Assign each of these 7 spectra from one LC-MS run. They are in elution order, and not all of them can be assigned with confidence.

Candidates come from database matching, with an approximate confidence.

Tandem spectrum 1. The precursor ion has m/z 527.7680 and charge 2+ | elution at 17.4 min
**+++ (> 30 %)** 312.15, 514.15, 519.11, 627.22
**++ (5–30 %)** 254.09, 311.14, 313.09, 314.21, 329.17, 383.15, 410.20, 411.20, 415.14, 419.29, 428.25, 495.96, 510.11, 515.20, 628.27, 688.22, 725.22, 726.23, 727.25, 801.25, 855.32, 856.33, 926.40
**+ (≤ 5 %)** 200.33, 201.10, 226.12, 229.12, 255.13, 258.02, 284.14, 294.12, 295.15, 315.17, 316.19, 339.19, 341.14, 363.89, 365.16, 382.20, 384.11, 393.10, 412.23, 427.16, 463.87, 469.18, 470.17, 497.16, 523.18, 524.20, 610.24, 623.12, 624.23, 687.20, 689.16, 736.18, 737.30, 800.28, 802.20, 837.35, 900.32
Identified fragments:
312.15 → y2
427.16 → y3
514.15 → y4
627.22 → y5
855.32 → y7
926.40 → y8
329.17 → b3
628.27 → b6
294.12 → y2-H2O
837.35 → y7-H2O
311.14 → b3-H2O
411.20 → b4-NH3
523.18 → b5-H2O
524.20 → b5-NH3
725.22 → b7-H2O
410.20 → b4-H2O or y3-NH3
428.25 → b4 or y7++
726.23 → y6 or b7-NH3
519.11 → precursor-H2O++
412.23 → b4-NH3 isotope
515.20 → y4 isotope
856.33 → y7 isotope
Candidates:
- QAEVISDHR 99%
Modified residues: none
Elemental formula: C43H71N15O16
Theoretical neutral mass: 1053.5203 Da
Bond coverage: 7 of 8
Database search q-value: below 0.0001
Protein: Transcriptional repressor SdpR (sdpR, O32242)
Protein's organism: Bacillus subtilis

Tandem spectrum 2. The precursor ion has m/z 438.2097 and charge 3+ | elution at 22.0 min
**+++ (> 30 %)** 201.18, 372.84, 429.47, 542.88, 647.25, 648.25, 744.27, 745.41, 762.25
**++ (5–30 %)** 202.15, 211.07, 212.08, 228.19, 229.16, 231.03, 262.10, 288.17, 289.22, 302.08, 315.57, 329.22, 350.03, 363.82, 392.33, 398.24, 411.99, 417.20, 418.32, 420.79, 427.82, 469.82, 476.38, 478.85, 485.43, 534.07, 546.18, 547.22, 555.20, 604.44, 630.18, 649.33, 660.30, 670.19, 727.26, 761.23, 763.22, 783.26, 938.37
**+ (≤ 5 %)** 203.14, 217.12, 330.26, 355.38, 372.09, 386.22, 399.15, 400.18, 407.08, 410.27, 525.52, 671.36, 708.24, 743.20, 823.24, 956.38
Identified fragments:
262.10 → y2
555.20 → y4
670.19 → y5
392.33 → y6++
427.82 → y7++
485.43 → y8++
542.88 → y9++
211.07 → b2-H2O
201.18 → a2
671.36 → y5 isotope
Candidates:
- DIDDALDRHDK 99%
Modified residues: none
Elemental formula: C53H85N17O22
Theoretical neutral mass: 1311.6055 Da
Bond coverage: 7 of 10
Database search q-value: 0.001
Protein: UPF0302 protein YpiB (ypiB, P54390)
Protein's organism: Bacillus subtilis

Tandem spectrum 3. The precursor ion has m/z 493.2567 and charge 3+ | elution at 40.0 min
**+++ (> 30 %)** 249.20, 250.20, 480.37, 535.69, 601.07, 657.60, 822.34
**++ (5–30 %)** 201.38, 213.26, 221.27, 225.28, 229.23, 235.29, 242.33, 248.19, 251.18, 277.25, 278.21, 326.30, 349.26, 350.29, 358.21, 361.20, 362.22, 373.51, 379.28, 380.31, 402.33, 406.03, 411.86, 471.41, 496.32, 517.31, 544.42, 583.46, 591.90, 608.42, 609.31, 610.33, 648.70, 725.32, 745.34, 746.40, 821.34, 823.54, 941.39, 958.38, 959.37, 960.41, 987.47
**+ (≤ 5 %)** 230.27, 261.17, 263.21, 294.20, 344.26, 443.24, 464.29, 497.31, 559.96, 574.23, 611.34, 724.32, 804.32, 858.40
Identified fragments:
402.33 → y3
517.31 → y4
745.34 → y6
249.20 → y6+++
858.40 → y7
987.47 → y8
559.96 → y9++
608.42 → y10++
406.03 → y10+++
263.21 → b2
358.21 → b6-H2O++
657.60 → b11-H2O++
235.29 → a2
373.51 → y6++ or y9+++
746.40 → y6 isotope
Candidates:
- VYPMEIPMDVRK 99%
Modified residues: none
Elemental formula: C66H108N16O18S2
Theoretical neutral mass: 1476.7469 Da
Bond coverage: 7 of 11
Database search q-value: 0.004
Protein: Uncharacterized protein YtmB (ytmB, O34365)
Protein's organism: Bacillus subtilis

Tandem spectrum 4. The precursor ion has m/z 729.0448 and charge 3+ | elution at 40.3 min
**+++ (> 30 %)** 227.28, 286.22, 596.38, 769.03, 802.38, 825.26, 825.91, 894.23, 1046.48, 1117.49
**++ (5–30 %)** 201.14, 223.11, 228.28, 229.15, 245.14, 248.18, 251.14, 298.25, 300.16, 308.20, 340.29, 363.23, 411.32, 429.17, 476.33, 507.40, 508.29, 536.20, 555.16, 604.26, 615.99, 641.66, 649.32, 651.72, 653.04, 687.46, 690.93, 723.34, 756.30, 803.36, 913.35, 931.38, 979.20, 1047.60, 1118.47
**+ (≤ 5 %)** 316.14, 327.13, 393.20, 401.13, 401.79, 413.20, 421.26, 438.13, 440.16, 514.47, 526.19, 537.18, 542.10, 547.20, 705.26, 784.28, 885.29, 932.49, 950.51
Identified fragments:
756.30 → y7
507.40 → y9++
651.72 → y11++
687.46 → y12++
769.03 → y13++
825.26 → y14++
894.23 → y15++
596.38 → y15+++
950.51 → y16++
979.20 → y17++
653.04 → y17+++
690.93 → y18+++
229.15 → b2
286.22 → b3
536.20 → b5
649.32 → b6
245.14 → y2-NH3
201.14 → a2
429.17 → y4-H2O or y11-H2O+++
723.34 → precursor-H2O+++
537.18 → b5 isotope
Candidates:
- DLGLHIYAC[Carbamidomethyl]ETRPVLQGSR 99%
Modified residues: carbamidomethylation on C9
Elemental formula: C94H153N29O29S
Theoretical neutral mass: 2184.1110 Da
Bond coverage: 10 of 18
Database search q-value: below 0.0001
Protein: Methylthioribose-1-phosphate isomerase (mtnA, O31662)
Protein's organism: Bacillus subtilis

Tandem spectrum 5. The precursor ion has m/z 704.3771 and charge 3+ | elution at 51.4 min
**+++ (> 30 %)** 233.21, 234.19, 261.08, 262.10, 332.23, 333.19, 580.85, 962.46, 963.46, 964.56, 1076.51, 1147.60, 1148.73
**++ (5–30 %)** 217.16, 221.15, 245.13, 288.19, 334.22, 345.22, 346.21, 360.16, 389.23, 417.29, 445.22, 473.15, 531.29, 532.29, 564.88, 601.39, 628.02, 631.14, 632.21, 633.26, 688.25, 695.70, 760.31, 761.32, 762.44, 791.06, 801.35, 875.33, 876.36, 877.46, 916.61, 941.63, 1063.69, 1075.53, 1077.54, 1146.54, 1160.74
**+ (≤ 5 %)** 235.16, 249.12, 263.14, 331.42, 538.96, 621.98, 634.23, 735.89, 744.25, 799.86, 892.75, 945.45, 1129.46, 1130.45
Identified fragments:
564.88 → y10++
892.75 → y16++
628.02 → y17+++
876.36 → b16++
Candidates:
- ETPSVQLDITSHLESITIK 60%
- something else 40%

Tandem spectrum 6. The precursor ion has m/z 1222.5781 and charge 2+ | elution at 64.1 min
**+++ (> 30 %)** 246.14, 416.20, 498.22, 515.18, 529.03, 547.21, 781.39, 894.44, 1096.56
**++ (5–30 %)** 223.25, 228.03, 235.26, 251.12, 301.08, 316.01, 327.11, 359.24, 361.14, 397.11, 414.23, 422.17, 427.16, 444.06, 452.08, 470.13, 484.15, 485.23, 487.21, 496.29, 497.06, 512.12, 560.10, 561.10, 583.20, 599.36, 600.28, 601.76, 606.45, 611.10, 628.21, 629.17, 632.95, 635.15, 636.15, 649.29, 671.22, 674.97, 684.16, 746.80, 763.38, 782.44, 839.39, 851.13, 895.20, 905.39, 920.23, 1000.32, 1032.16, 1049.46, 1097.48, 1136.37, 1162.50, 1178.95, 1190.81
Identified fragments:
246.14 → y2
361.14 → y3
547.21 → y4
781.39 → y6
894.44 → y7
1096.56 → y9
444.06 → b4
515.18 → b5
628.21 → b6
920.23 → b8
1049.46 → b9
1162.50 → b10
427.16 → b4-NH3
498.22 → b5-NH3
416.20 → a4
487.21 → a5
629.17 → b6 isotope
782.44 → y6 isotope
1097.48 → y9 isotope
Candidates:
- VDDNALYEEIWSDLPHWDVK 99%
Modified residues: none
Elemental formula: C112H158N26O36
Theoretical neutral mass: 2443.1332 Da
Bond coverage: 12 of 19
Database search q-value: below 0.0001
Protein: Two-component system WalR/WalK regulatory protein YycH (yycH, Q794W0)
Protein's organism: Bacillus subtilis

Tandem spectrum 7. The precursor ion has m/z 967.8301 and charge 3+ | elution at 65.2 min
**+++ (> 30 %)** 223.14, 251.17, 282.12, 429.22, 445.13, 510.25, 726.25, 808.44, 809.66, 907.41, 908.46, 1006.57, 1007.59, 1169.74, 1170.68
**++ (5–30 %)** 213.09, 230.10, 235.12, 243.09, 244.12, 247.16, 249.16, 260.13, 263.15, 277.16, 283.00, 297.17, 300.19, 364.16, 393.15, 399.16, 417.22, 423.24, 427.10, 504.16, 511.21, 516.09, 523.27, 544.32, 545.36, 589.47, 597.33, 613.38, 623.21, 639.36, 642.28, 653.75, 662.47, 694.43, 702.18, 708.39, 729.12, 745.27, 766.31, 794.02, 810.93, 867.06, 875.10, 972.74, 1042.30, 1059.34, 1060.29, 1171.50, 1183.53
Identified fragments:
260.13 → y2
423.24 → y3
510.25 → y4
623.21 → y5
694.43 → y6
808.44 → y7
907.41 → y8
1006.57 → y9
1169.74 → y10
251.17 → b2
364.16 → b3
1059.34 → b9
662.47 → b11++
867.06 → b15++
243.09 → y2-NH3
223.14 → a2
726.25 → b12++ or y13++
511.21 → y4 isotope
908.46 → y8 isotope
1007.59 → y9 isotope
1170.68 → y10 isotope
Candidates:
- SYLDVNHTEYTQPALYVVNALSYLK 99%
Modified residues: none
Elemental formula: C134H201N31O41
Theoretical neutral mass: 2900.4596 Da
Bond coverage: 13 of 24
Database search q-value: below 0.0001
Protein: Polyketide biosynthesis protein PksE (pksE, O34787)
Protein's organism: Bacillus subtilis

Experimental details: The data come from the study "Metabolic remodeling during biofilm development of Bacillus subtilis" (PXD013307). The material is from Bacillus subtilis subsp. subtilis NCIB 3610 = ATCC 6051 = DSM 10. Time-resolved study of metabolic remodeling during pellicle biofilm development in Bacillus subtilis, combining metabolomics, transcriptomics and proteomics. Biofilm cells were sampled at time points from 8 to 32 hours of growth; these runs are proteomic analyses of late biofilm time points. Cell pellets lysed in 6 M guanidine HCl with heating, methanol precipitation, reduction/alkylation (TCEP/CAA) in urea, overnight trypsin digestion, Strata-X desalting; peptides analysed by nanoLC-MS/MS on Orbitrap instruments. Recorded for this sample: strain: NCIB 3610; material: pellicle biofilm cells; time: 32 h. Proteins were digested with trypsin. Acquired with HCD fragmentation. Expect fragment mass errors of up to 0.5 m/z.